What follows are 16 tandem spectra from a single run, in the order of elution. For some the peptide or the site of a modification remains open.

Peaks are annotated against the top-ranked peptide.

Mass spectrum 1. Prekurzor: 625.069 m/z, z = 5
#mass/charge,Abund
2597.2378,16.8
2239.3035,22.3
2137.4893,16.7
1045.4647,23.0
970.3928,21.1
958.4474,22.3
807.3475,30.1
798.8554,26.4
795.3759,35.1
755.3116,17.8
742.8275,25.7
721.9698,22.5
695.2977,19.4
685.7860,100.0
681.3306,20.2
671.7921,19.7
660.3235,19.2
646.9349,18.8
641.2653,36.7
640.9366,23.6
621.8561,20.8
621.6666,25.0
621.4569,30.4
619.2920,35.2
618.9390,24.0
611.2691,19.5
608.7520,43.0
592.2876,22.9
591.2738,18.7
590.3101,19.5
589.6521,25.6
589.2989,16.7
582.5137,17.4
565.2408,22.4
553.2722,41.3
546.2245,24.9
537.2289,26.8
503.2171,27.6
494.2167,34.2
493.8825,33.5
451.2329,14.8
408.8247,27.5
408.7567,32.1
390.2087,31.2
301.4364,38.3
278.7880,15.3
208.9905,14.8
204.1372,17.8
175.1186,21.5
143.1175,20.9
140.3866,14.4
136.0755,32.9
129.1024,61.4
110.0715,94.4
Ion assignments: 175.1186: y1 | 390.2087: y3 | 553.2722: y4 | 681.3306: y5 | 795.3759: y6 | 958.4474: y7 | 1045.4647: y8 | 742.8275: y13++ | 807.3475: y14++ | 608.7520: b10++ | 685.7860: b12++ | 503.2171: b13+++ | 546.2245: b14+++ | 565.2408: b15+++ | 646.9349: b18+++ | 611.2691: y10-H2O++ | 621.4569: prec-NH3^5 | 110.0715: Imm-H | 136.0755: Imm-Y
Peptide call: C[Carbamidomethyl]DNC[Carbamidomethyl]RRPGAEPGHEGSTGHSYNQYSQR selected as M+1 [99%]
Modifications: carbamidomethylation on C1 and carbamidomethylation on C4
Backbone bonds with an ion: 13 of 26
Precursor neutral mass: 3120.309 Da (M+1 peak)

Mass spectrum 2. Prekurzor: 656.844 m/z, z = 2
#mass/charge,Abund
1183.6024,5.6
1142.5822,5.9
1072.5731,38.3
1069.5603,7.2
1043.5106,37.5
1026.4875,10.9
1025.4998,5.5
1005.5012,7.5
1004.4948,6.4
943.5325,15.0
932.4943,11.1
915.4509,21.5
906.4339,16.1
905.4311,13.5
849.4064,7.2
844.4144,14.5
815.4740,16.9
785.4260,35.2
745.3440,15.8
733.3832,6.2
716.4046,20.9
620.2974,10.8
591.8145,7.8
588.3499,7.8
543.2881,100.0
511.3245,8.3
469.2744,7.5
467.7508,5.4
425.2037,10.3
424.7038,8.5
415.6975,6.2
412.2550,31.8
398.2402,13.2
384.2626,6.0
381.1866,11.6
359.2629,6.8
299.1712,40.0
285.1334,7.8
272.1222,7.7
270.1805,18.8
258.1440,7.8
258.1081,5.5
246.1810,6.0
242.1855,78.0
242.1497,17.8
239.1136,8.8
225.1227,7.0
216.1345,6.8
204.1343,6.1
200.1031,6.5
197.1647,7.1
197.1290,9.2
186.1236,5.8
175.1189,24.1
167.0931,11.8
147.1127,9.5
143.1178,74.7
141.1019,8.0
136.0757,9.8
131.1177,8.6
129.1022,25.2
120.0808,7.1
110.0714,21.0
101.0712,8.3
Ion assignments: 175.1189: y1 | 543.2881: y5 | 745.3440: y7 | 844.4144: y8 | 915.4509: y9 | 1043.5106: y10 | 1142.5822: y11 | 270.1805: b2 | 398.2402: b3 | 469.2744: b4 | 1025.4998: y10-H2O | 1026.4875: y10-NH3 | 143.1178: a1 | 242.1855: a2 | 200.1031: internal QA | 258.1440: internal AVS | 272.1222: internal PSS | 299.1712: internal VQA | 101.0712: Imm-Q
Peptide call: [Carbamidomethyl]-LVQAVSDPSSPR [75%]
Precursor neutral mass: 1311.673 Da

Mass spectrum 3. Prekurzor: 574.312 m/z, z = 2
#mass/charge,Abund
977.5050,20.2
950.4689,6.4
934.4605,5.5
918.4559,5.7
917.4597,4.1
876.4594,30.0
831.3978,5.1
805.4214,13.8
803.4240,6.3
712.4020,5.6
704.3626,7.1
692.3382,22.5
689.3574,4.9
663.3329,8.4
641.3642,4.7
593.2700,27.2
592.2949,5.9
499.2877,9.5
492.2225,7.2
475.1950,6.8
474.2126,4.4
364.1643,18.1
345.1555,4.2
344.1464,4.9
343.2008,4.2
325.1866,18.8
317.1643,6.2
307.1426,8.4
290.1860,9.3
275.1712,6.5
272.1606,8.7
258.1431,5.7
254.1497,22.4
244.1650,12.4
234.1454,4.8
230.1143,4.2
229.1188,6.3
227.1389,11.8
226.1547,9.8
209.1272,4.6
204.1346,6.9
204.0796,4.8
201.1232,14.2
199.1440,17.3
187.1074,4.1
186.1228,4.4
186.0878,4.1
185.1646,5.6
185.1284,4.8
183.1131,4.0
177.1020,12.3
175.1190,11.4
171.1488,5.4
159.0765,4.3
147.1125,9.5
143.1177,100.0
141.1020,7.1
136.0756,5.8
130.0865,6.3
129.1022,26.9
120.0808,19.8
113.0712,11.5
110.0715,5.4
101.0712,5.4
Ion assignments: 147.1125: y1 | 307.1426: y2 | 364.1643: y3 | 492.2225: y4 | 593.2700: y5 | 692.3382: y6 | 805.4214: y7 | 876.4594: y8 | 977.5050: y9 | 272.1606: b2 | 343.2008: b3 | 129.1022: y1-H2O | 130.0865: y1-NH3 | 474.2126: y4-H2O | 475.1950: y4-NH3 | 254.1497: b2-H2O | 325.1866: b3-H2O | 143.1177: a1 | 244.1650: a2 | 183.1131: internal VT-H2O | 185.1284: internal AI | 186.0878: internal QG | 201.1232: internal VT | 230.1143: internal TQ | 101.0712: Imm-Q
Peptide call: [Carbamidomethyl]-ITAIVTQGC[Carbamidomethyl]K [85%]
Modifications: carbamidomethylation on the N-terminus and carbamidomethylation on C9
Backbone bonds with an ion: 9 of 9
Precursor neutral mass: 1146.609 Da

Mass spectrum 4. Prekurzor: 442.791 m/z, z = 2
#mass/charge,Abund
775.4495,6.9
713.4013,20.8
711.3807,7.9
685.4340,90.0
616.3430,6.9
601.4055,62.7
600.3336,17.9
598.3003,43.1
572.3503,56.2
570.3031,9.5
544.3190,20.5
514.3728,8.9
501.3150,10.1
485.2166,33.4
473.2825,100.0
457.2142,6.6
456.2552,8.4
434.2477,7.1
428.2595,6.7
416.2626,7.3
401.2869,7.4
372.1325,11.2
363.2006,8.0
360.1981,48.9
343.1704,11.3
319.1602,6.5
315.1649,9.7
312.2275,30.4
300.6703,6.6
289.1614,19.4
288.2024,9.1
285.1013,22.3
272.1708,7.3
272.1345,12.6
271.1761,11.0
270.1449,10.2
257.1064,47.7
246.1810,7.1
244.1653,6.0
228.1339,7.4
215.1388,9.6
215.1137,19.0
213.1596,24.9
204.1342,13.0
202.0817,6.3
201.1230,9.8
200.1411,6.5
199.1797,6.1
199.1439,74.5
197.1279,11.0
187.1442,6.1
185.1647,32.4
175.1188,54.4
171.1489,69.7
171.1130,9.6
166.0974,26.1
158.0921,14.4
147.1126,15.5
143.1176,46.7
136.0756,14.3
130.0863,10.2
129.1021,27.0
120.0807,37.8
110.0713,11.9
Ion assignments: 175.1188: y1 | 289.1614: y2 | 360.1981: y3 | 572.3503: y5 | 685.4340: y6 | 199.1439: b2 | 312.2275: b3 | 158.0921: y1-NH3 | 272.1345: y2-NH3 | 343.1704: y3-NH3 | 171.1489: a2
Peptide call: VVIIVANR selected as M+1 [90%] or VVIVIANR selected as M+1 [5%]
The order of two neighbouring residues is in doubt.
Modifications: none
Backbone bonds with an ion: 5 of 7
Precursor neutral mass: 883.567 Da (M+1 peak)

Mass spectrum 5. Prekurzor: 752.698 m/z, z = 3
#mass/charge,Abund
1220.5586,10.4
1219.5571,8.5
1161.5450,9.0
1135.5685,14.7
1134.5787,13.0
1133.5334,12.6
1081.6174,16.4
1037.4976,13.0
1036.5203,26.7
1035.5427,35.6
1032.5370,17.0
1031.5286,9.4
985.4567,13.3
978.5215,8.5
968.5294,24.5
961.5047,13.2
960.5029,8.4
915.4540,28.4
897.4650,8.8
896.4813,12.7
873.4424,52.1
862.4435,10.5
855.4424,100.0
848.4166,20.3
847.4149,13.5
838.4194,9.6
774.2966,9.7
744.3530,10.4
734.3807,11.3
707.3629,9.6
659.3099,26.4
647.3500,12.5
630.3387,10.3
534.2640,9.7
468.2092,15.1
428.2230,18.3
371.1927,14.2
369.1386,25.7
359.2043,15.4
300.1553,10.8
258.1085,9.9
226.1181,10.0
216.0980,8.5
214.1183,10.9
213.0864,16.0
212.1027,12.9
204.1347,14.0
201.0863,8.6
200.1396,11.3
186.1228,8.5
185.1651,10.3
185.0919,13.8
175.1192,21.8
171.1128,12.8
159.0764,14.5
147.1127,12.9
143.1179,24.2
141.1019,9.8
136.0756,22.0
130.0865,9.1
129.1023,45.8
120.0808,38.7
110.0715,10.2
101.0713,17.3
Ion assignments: 175.1192: y1 | 630.3387: y5 | 855.4424: y7 | 428.2230: y7++ | 968.5294: y8 | 1081.6174: y9 | 216.0980: b2 | 774.2966: b7 | 371.1927: y6-NH3++ | 838.4194: y7-NH3 | 101.0713: Imm-Q
Peptide call: NTND[Carbamidomethyl]ANSC[Carbamidomethyl]QIIIPQNQVNR [30%]
Precursor neutral mass: 2255.072 Da

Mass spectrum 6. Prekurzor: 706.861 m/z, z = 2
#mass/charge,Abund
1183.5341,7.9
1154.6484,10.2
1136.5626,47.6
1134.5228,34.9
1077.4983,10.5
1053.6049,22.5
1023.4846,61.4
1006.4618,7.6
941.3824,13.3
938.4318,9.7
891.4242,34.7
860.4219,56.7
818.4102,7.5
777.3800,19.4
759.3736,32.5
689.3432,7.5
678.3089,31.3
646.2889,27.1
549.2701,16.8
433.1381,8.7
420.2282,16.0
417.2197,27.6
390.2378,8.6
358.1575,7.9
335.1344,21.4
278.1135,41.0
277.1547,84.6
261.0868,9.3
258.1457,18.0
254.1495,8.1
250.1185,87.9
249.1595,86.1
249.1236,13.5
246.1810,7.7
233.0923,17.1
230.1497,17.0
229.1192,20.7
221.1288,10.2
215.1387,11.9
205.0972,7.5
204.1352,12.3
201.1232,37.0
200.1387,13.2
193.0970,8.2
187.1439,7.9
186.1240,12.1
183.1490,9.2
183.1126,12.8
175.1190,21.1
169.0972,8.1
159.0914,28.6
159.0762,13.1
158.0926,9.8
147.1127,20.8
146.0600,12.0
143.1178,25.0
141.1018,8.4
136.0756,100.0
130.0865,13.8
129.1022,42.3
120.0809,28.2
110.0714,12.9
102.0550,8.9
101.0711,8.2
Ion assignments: 175.1190: y1 | 646.2889: y5 | 759.3736: y6 | 860.4219: y7 | 1023.4846: y8 | 1136.5626: y9 | 277.1547: b2 | 390.2378: b3 | 158.0926: y1-NH3 | 1006.4618: y8-NH3 | 249.1595: a2 | 136.0756: Imm-Y
Peptide call: IYLYTLND[Carbamidomethyl]NAR [25%]
Precursor neutral mass: 1411.707 Da

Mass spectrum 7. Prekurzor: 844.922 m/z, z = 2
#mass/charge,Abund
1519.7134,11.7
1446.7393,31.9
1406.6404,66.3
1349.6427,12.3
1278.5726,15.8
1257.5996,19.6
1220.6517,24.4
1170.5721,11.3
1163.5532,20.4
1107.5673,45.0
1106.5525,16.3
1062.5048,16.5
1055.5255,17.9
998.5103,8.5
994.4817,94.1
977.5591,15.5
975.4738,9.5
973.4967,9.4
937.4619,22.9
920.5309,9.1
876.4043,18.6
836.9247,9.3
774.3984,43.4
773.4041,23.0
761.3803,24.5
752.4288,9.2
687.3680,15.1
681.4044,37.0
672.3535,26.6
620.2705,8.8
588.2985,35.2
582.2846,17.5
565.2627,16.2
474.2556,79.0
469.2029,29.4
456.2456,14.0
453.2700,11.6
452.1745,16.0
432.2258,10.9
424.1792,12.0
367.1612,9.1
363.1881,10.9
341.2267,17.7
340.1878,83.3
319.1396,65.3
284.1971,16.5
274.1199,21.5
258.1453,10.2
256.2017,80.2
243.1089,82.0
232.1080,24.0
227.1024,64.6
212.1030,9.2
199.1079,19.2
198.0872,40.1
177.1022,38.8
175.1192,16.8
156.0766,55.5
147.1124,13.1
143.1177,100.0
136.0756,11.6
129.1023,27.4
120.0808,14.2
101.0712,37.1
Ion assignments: 147.1124: y1 | 474.2556: y4 | 588.2985: y5 | 687.3680: y6 | 774.3984: y7 | 937.4619: y8 | 994.4817: y9 | 1107.5673: y10 | 1220.6517: y11 | 1446.7393: y13 | 243.1089: b2 | 469.2029: b4 | 582.2846: b5 | 129.1023: y1-H2O | 258.1453: y2-H2O | 456.2456: y4-H2O | 452.1745: b4-NH3 | 565.2627: b5-NH3 | 101.0712: a1 | 284.1971: internal LLG | 340.1878: internal PEL | 453.2700: internal PELL | 136.0756: Imm-Y
Peptide call: [Carbamidomethyl]-ANPELLGYSVNPTEK [45%]
Precursor neutral mass: 1687.829 Da

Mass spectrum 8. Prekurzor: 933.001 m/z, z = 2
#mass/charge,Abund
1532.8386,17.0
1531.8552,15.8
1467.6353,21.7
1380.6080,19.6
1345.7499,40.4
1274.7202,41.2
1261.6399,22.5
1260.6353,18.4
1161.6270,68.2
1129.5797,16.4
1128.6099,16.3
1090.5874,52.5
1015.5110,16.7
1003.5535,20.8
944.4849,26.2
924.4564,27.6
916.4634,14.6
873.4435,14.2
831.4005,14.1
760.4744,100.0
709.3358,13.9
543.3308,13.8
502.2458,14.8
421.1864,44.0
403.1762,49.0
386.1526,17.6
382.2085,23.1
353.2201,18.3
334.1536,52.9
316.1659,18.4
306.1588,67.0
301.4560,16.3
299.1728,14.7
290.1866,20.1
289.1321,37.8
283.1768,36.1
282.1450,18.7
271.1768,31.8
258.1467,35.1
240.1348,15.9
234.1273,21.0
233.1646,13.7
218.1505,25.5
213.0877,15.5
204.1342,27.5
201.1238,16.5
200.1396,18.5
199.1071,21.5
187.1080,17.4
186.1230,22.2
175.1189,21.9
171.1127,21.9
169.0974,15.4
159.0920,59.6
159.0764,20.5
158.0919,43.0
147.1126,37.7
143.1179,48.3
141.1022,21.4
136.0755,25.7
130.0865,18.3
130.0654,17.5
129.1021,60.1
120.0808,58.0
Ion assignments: 147.1126: y1 | 218.1505: y2 | 760.4744: y6 | 1003.5535: y8 | 1090.5874: y9 | 1161.6270: y10 | 1274.7202: y11 | 1345.7499: y12 | 1531.8552: y14 | 334.1536: b2 | 421.1864: b3 | 129.1021: y1-H2O | 130.0865: y1-NH3 | 200.1396: y2-H2O | 201.1238: y2-NH3 | 403.1762: b3-H2O | 502.2458: b4-H2O | 306.1588: a2 | 143.1179: internal VA-CO | 159.0764: internal AS | 169.0974: internal SV-H2O | 171.1127: internal VA | 187.1080: internal SV | 240.1348: internal SVA-H2O | 258.1467: internal SVA | 283.1768: internal PK[Carbamidomethyl] | 543.3308: internal PK[Carbamidomethyl]FI | 120.0808: Imm-F | 159.0920: Imm-W
Peptide call: WFSVALASNEPK[Carbamidomethyl]FIAK [70%]
Precursor neutral mass: 1863.987 Da

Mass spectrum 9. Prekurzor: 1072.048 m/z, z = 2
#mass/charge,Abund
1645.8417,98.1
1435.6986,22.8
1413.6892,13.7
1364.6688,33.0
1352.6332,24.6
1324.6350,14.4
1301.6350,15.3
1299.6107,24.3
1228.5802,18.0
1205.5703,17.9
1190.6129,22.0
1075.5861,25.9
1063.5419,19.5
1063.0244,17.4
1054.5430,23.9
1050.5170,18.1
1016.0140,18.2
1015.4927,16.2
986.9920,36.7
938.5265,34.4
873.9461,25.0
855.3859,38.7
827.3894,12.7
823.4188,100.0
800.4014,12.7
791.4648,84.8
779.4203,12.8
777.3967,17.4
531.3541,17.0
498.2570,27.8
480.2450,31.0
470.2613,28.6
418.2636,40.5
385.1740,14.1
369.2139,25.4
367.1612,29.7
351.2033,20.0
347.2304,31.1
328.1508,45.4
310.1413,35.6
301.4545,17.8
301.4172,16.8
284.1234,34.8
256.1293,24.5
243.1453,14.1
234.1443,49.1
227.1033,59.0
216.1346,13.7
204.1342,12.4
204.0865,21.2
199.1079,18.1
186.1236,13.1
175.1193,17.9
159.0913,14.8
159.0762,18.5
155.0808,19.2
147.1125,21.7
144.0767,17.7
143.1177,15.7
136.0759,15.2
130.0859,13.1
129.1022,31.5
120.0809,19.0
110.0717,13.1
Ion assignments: none
Peptide call: no reliable match
Precursor neutral mass: 2142.081 Da

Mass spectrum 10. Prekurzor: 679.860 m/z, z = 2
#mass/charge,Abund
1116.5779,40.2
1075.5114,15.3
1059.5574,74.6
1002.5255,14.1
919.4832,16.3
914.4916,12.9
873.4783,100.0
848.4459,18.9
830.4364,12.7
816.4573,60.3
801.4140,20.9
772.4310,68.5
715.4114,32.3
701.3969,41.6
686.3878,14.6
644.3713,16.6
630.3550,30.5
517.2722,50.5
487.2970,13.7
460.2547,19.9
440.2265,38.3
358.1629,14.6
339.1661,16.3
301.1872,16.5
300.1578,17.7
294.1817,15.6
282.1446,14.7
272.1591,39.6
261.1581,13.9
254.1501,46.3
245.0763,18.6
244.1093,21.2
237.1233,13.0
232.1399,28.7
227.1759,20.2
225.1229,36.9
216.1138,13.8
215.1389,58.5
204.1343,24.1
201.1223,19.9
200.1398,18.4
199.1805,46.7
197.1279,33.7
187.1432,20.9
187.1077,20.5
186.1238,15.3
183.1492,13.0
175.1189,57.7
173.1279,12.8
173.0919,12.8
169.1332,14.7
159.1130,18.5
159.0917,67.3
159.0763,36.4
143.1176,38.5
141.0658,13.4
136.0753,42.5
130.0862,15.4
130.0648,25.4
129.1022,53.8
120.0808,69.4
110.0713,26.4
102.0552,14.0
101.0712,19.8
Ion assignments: 175.1189: y1 | 460.2547: y3 | 517.2722: y4 | 630.3550: y5 | 701.3969: y6 | 772.4310: y7 | 873.4783: y8 | 1059.5574: y9 | 1116.5779: y10 | 300.1578: b3 | 225.1229: b2-H2O | 282.1446: b3-H2O | 102.0552: a1 | 215.1389: a2 | 272.1591: a3 | 159.0917: Imm-W
Peptide call: ELGWTAALGLD[Carbamidomethyl]R [70%]
Precursor neutral mass: 1357.705 Da

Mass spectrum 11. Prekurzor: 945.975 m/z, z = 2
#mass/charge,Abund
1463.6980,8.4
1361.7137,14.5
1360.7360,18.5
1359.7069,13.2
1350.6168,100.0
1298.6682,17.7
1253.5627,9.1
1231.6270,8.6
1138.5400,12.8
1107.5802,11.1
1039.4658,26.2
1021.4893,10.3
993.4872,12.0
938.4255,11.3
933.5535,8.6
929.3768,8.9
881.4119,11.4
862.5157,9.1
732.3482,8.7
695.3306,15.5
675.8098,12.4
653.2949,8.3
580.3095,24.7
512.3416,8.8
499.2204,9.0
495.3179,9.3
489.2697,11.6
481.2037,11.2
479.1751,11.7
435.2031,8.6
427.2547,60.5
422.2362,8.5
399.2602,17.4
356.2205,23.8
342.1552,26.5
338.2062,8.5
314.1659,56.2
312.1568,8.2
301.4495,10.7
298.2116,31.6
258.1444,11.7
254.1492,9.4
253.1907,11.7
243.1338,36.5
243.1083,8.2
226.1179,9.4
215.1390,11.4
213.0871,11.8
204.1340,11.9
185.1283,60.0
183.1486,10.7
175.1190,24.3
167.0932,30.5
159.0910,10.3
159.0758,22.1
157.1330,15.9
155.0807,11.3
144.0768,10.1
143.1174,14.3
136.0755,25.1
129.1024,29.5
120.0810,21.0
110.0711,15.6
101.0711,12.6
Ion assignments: 422.2362: y3 | 580.3095: y5 | 695.3306: y6 | 938.4255: y8 | 1039.4658: y9 | 1138.5400: y10 | 1253.5627: y11 | 1350.6168: y12 | 675.8098: y12++ | 1463.6980: y13 | 732.3482: y13++ | 185.1283: b2 | 298.2116: b3 | 427.2547: b4 | 129.1024: y1-H2O | 258.1444: y2-NH3 | 157.1330: a2 | 399.2602: a4 | 312.1568: internal PDV | 338.2062: internal LEL-H2O | 356.2205: internal LEL | 101.0711: Imm-Q | 120.0810: Imm-F
Peptide call: LALELPDVTNEDSAFQK selected as M+1 [99%]
Modifications: none
Backbone bonds with an ion: 11 of 16
Precursor neutral mass: 1889.935 Da (M+1 peak)

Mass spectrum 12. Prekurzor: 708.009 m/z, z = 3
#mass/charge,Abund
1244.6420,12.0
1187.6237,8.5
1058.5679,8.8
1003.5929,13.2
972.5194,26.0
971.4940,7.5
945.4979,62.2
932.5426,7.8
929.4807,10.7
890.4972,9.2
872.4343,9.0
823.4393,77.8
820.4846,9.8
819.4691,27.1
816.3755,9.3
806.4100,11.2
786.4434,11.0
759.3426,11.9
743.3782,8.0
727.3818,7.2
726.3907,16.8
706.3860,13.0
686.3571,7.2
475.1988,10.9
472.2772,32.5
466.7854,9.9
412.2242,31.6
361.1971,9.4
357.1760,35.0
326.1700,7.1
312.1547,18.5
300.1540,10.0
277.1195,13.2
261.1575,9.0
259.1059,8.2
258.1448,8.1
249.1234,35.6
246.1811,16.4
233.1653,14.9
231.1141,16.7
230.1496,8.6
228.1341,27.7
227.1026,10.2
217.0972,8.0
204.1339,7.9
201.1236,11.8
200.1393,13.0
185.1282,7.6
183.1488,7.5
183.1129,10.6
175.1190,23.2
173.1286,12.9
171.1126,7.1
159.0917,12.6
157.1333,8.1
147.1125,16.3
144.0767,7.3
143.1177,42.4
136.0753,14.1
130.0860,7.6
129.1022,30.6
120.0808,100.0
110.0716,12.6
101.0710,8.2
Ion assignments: 147.1125: y1 | 246.1811: y2 | 472.2772: y4 | 759.3426: y7 | 872.4343: y8 | 971.4940: y9 | 806.4100: y14++ | 277.1195: b2 | 129.1022: y1-H2O | 130.0860: y1-NH3 | 259.1059: b2-H2O | 249.1234: a2 | 326.1700: internal PEV | 110.0716: Imm-H | 120.0808: Imm-F
Peptide call: EFFSLFDH[Carbamidomethyl]AVLGDDPEVK [20%] or EFFSLFD[Carbamidomethyl]HAVLGDDPEVK [15%]
Positional isomers that this scan does not fully resolve.
Precursor neutral mass: 2121.005 Da

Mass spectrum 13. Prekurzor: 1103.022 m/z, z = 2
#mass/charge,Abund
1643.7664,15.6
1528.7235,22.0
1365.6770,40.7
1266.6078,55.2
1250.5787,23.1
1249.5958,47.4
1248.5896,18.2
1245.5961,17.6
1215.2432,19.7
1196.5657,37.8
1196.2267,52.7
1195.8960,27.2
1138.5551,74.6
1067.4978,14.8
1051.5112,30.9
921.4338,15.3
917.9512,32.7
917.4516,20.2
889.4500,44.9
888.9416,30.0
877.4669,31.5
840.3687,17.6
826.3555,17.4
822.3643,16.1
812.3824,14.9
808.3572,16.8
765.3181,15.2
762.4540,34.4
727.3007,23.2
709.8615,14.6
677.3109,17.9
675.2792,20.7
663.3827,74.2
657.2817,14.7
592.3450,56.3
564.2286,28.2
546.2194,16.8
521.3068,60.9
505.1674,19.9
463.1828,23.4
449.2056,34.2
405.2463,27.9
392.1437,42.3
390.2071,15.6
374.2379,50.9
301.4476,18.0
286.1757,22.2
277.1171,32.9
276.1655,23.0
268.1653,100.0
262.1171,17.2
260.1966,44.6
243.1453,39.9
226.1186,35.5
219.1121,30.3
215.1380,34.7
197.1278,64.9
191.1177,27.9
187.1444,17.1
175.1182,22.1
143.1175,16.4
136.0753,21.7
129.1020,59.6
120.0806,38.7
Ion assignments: none
Peptide call: none found
Precursor neutral mass: 2204.029 Da

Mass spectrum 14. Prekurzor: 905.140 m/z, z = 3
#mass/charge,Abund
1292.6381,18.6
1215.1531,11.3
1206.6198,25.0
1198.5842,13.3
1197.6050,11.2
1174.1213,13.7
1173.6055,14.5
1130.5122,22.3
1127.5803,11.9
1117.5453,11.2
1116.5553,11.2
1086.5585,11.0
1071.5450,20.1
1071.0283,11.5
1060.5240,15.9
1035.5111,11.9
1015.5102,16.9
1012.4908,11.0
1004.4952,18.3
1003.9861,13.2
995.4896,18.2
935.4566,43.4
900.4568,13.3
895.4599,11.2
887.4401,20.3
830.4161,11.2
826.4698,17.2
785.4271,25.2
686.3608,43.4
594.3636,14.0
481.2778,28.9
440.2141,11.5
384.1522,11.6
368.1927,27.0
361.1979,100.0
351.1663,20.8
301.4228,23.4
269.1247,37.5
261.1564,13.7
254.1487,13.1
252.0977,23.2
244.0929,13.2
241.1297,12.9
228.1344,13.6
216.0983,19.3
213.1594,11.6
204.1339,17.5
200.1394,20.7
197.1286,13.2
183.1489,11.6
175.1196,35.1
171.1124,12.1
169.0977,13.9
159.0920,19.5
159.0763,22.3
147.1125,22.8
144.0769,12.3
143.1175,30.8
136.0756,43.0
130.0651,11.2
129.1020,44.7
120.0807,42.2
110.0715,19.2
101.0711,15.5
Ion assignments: 175.1196: y1 | 361.1979: y2 | 686.3608: y5 | 785.4271: y6 | 900.4568: y7 | 1130.5122: y9 | 935.4566: y16++ | 1003.9861: y17++ | 1060.5240: y18++ | 1173.6055: y20++ | 269.1247: b2 | 368.1927: b3 | 481.2778: b4 | 594.3636: b5 | 995.4896: y17-NH3++ | 252.0977: b2-NH3 | 351.1663: b3-NH3 | 144.0769: a1 | 241.1297: a2 | 143.1175: internal LG-CO | 171.1124: internal LG | 197.1286: internal PV | 213.1594: internal VL | 228.1344: internal LGG | 110.0715: Imm-H | 159.0920: Imm-W | 1004.4952: y17++ isotope
Peptide call: [Carbamidomethyl]-NPVLLLHPLGGWTKDDDVPLDWR [45%]
Precursor neutral mass: 2712.398 Da

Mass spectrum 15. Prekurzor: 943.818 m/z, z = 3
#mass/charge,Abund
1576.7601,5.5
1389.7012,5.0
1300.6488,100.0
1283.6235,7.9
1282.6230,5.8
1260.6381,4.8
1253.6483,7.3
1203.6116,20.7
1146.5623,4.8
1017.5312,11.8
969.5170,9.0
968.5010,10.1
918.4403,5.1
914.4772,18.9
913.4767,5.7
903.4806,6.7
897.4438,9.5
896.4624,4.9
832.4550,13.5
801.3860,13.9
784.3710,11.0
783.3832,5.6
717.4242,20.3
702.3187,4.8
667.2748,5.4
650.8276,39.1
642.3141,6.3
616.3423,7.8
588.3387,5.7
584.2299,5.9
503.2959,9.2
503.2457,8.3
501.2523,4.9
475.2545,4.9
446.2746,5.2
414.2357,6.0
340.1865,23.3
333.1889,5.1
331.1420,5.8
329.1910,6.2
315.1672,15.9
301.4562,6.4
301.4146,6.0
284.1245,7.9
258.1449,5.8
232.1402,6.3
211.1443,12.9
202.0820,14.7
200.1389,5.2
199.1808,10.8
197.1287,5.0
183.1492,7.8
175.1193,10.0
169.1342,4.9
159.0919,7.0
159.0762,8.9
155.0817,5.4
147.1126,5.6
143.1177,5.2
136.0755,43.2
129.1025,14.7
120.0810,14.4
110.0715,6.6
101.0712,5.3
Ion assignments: none
Peptide call: none found
Precursor neutral mass: 2828.432 Da

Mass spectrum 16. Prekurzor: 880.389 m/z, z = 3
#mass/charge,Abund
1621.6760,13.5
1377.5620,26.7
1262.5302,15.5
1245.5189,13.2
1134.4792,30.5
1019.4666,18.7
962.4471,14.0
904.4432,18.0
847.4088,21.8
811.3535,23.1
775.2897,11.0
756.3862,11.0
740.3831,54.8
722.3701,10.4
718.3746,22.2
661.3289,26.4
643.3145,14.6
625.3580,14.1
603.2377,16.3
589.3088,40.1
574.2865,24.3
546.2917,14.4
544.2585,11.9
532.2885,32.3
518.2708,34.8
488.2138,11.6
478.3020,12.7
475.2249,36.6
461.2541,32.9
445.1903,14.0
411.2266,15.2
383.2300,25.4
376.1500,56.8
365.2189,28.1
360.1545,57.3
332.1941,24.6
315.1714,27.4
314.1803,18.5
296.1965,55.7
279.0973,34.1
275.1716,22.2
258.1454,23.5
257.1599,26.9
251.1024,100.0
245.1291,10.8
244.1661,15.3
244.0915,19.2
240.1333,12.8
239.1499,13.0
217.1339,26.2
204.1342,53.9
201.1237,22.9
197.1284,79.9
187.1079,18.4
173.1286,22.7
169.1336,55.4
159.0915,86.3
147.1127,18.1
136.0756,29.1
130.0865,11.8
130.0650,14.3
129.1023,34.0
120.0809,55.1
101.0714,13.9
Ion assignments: 147.1127: y1 | 275.1716: y2 | 461.2541: y3 | 532.2885: y4 | 847.4088: y6 | 1019.4666: y7 | 1134.4792: y8 | 1262.5302: y9 | 1377.5620: y10 | 1621.6760: y12 | 811.3535: y12++ | 279.0973: b2 | 376.1500: b3 | 475.2249: b4 | 574.2865: b5 | 661.3289: b6 | 129.1023: y1-H2O | 130.0865: y1-NH3 | 257.1599: y2-H2O | 258.1454: y2-NH3 | 1245.5189: y9-NH3 | 643.3145: b6-H2O | 756.3862: b7-H2O | 251.1024: a2 | 546.2917: a5 | 169.1336: internal PV-CO | 173.1286: internal SI-CO | 187.1079: internal VS | 197.1284: internal PV | 201.1237: internal SI | 217.1339: internal PF-CO | 244.0915: internal DQ | 245.1291: internal PF | 296.1965: internal PVV | 360.1545: internal DPF | 383.2300: internal PVVS | 445.1903: internal SIED | 488.2138: internal PFDQ | 603.2377: internal PFDQD | 625.3580: internal PVVSIE | 775.2897: internal PFDQDD[Carbamidomethyl] | 101.0714: Imm-Q | 120.0809: Imm-F | 136.0756: Imm-Y | 159.0915: Imm-W
Peptide call: DYPVVSIEDPFDQDD[Carbamidomethyl]WEAWQK [40%] or DYPVVSIEDPFDQD[Carbamidomethyl]DWEAWQK [30%]
Positional isomers that this scan does not fully resolve.
Precursor neutral mass: 2638.145 Da

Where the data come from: Taxon: Equus caballus. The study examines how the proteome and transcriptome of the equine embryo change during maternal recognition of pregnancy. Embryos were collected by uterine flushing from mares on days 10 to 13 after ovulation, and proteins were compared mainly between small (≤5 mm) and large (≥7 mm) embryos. Sample conditions: material: embryo (conceptus). Digestion: trypsin. Setup: Q Exactive HF, HCD.